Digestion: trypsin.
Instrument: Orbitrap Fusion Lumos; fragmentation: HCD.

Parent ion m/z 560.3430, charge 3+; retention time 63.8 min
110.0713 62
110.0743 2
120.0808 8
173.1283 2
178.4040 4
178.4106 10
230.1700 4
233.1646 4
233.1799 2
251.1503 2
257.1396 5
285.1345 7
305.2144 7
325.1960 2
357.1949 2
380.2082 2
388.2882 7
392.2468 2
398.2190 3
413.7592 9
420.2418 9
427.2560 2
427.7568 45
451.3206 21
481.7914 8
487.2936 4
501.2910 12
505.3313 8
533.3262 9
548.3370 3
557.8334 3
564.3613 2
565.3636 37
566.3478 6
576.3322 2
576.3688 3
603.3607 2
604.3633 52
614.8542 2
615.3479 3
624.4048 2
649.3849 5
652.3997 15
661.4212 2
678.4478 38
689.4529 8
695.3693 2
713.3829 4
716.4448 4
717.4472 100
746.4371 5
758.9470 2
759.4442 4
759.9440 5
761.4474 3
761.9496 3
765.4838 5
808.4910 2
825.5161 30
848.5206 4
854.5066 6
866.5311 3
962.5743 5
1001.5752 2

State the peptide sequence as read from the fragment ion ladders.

The 3+ precursor ion, m/z 560.3430, has neutral mass 1678.007 Da.

y ladder, read from the C-terminal end, beginning with water plus a proton (19.018):
y1 451.3206: +432.3028 = K(+304.21)
y2 565.3636: +114.0430 = N
y3 678.4478: +113.0842 = L/I
y4 825.5161: +147.0683 = F
y5 962.5743: +137.0582 = H
Remainder from the last y ion to MH+: 716.44 = a stretch that the mass alone does not identify

Starting from a proton (1.007), the b series reads from the N-terminus:
b1 420.2418: +419.2345 = D with the terminal +304.21
b2 533.3262: +113.0844 = L/I
b3 604.3633: +71.0371 = A
b4 717.4472: +113.0839 = L/I
b5 854.5066: +137.0594 = H
b6 1001.5752: +147.0686 = F
Whole peptide (MH+, less water) minus the last b ion: 659.43 = a stretch that the mass alone does not identify

So the match is (tmtpro)-DLALHFLNK(tmtpro), and its mass works out to 1678.006 Da. These steps cannot tell L from I.

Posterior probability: 99%
Fragment annotation: immonium H = 110.07, immonium F = 120.08, int(LH) = 251.15, int(HF-CO) = 257.14, int(HF) = 285.13, tag ion = 305.21, a1 = 392.25, int(LHF) = 398.22, b1 = 420.24, b5++ = 427.76, y1 = 451.32, y5++ = 481.79, b6++ = 501.29, a2 = 505.33, b2 = 533.33, y2-NH3 = 548.34, b7++ = 557.83, y2 = 565.36, a3 = 576.37, b3 = 604.36, b8++ = 614.85, y3-NH3 = 661.42, y3 = 678.45, a4 = 689.45, b4 = 717.45, y4-NH3 = 808.49, y4 = 825.52, b5 = 854.51, y5 = 962.57, b6 = 1001.58